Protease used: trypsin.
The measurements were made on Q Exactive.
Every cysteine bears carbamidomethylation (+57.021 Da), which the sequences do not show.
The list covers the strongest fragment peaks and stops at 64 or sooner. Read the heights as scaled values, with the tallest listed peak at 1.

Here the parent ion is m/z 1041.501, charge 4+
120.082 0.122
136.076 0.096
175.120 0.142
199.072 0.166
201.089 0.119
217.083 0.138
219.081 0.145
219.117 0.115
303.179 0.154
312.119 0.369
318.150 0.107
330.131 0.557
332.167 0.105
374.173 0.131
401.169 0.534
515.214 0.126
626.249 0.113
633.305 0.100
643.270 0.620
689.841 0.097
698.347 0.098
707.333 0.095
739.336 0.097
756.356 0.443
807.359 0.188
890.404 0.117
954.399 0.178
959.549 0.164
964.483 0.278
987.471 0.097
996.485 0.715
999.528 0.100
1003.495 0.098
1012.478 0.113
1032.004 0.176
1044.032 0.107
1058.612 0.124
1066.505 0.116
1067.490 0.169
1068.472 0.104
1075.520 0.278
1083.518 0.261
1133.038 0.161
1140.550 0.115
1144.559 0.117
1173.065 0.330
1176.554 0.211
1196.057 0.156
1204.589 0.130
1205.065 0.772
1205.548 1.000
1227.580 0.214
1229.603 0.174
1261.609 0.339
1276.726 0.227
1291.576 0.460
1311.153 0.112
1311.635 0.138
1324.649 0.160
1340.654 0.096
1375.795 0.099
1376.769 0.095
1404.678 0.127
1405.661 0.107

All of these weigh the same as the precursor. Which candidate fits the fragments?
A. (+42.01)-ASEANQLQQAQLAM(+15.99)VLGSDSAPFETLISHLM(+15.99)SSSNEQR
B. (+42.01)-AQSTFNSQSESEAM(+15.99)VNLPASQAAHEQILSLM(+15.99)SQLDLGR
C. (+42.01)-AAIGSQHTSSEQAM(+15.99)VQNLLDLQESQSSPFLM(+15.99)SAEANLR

Candidate A: (+42.01)-ASEANQLQQAQLAM(+15.99)VLGSDSAPFETLISHLM(+15.99)SSSNEQR.

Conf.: very strong, 99%
What each peak is: immonium F (120.082), y1+ (175.120), internal-SE-H2O (199.072), b2+ (201.089), internal-SE (217.083), internal-AM(+15.99) (219.081), y2+ (303.179), b3-H2O+ (312.119), internal-AM(+15.99)V (318.150), b3+ (330.131), internal-LAM(+15.99) (332.167), internal-PFE (374.173), b4+ (401.169), b5+ (515.214), b6-NH3+ (626.249), y5+ (633.305), b6+ (643.270), b7-NH3+ (739.336), b7+ (756.356), y7+ (807.359), y8-CH4SO+ (890.404), y8+ (954.399), y17-CH4SO++ (964.483), y17-H2O++ (987.471), y17++ (996.485), b9+ (1012.478), y18++ (1032.004), y19-H2O++ (1066.505), y9+ (1067.490), y19++ (1075.520), b10+ (1083.518), y20++ (1133.038), y10-CH4SO+ (1140.550), y21-CH4SO++ (1144.559), y22-CH4SO++ (1173.065), y21++ (1176.554), y22-H2O++ (1196.057), y22++ (1205.065), y11-CH4SO+ (1227.580), y23-CH4SO++ (1229.603), y23++ (1261.609), y11+ (1291.576), y24++ (1311.153), b12+ (1324.649), y12+ (1404.678)